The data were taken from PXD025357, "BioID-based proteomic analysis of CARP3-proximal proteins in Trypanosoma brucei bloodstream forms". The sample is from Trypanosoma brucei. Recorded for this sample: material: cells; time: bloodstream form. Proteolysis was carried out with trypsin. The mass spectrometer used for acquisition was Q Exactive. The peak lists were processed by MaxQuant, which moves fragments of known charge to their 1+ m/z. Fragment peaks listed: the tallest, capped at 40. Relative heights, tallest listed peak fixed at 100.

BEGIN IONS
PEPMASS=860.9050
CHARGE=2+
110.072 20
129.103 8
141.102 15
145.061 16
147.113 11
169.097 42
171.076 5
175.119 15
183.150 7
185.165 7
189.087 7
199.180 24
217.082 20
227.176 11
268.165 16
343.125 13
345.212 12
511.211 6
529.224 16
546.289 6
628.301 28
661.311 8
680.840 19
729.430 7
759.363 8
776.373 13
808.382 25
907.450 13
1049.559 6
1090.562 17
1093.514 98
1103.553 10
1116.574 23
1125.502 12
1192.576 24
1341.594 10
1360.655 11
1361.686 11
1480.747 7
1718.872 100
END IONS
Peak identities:
- 129.103: y1-H2O
- 141.102: internal PA-CO
- 145.061: b2
- 147.113: y1
- 169.097: internal PA
- 171.076: internal ST-H2O
- 189.087: internal ST
- 217.082: internal TD
- 268.165: internal PAV
- 343.125: b4-H2O
- 511.211: b6-H2O
- 529.224: b6
- 546.289: y5
- 628.301: b7
- 661.311: y6
- 680.840: y13^2
- 808.382: y7
- 907.450: y8
- 1093.514: y10
- 1192.576: y11
- 1360.655: y13
Peptide: GSTDPAVGEVFDEQAAK
Probability correct: 0.99
Molecular formula: C73H113N19O29 | Calculated monoisotopic mass: 1719.7952 Da | Explained intensity: 56% | Protein match: RNA-editing substrate-binding complex 6 protein domain-containing protein (Tb06.4M18.600, Q584T3) | Protein positions: 253-269 | Organism: Trypanosoma brucei